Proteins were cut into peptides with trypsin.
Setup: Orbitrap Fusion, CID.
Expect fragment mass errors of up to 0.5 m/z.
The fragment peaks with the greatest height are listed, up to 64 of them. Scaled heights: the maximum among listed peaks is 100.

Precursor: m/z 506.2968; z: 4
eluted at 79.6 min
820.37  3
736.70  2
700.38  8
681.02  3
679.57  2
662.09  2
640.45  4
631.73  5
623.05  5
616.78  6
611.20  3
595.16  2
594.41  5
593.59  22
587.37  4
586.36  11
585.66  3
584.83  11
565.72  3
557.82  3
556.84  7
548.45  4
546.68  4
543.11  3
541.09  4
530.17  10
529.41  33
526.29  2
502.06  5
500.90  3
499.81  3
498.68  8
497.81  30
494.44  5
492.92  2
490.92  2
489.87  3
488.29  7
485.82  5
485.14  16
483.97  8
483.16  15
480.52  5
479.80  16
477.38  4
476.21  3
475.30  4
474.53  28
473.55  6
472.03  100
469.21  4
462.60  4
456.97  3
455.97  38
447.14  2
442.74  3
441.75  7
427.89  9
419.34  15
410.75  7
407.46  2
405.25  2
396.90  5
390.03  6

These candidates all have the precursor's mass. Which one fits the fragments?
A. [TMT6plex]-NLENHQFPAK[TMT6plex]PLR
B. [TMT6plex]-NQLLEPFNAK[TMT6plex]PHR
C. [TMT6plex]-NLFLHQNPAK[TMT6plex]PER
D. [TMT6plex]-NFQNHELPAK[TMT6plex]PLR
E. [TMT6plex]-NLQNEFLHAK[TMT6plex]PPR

A - [TMT6plex]-NLENHQFPAK[TMT6plex]PLR. Tally of matched b and y ions: 16 for A, 7 for B, 8 for C, 8 for D and 7 for E.

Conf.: very strong
Annotated peaks:
m/z 419.34: b5²⁺
m/z 455.97: y6²⁺
m/z 474.53: b6-H2O²⁺
m/z 479.80: y10³⁺
m/z 483.16: b6²⁺
m/z 529.41: y7²⁺
m/z 586.36: b3
m/z 587.37: b3 M+1
m/z 593.59: y8²⁺
m/z 700.38: b4